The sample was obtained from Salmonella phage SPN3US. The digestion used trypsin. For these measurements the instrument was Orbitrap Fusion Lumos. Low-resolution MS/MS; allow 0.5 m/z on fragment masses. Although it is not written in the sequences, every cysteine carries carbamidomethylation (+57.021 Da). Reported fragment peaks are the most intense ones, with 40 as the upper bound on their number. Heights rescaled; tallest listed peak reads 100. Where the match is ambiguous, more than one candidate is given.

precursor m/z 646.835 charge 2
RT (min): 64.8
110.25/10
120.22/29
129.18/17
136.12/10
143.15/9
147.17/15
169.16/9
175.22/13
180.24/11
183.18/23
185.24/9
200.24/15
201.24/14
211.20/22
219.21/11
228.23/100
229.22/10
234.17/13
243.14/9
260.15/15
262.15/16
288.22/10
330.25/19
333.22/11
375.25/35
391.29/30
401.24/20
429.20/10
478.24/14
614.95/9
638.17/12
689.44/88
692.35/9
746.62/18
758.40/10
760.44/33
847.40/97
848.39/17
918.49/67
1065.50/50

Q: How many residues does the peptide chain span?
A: 12 amino acid residues.

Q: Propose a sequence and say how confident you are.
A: LNFASAPNSPFK
How sure: 0.99

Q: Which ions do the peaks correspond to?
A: 120.22 [imm(F)], 129.18 [y1-H2O], 147.17 [y1], 200.24 [a2], 211.20 [b2-NH3], 228.23 [b2], 375.25 [b3], 391.29 [y3], 429.20 [b4-NH3], 478.24 [y4], 638.17 [prec-H2O 2+], 689.44 [y6], 760.44 [y7], 847.40 [y8], 848.39 [y8 isotope], 918.49 [y9], 1065.50 [y10]

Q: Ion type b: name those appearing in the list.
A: b2 and b3.

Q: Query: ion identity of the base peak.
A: The ion at m/z 228.23 is b2, corresponding to the first 2 residues (LN), charge 1+.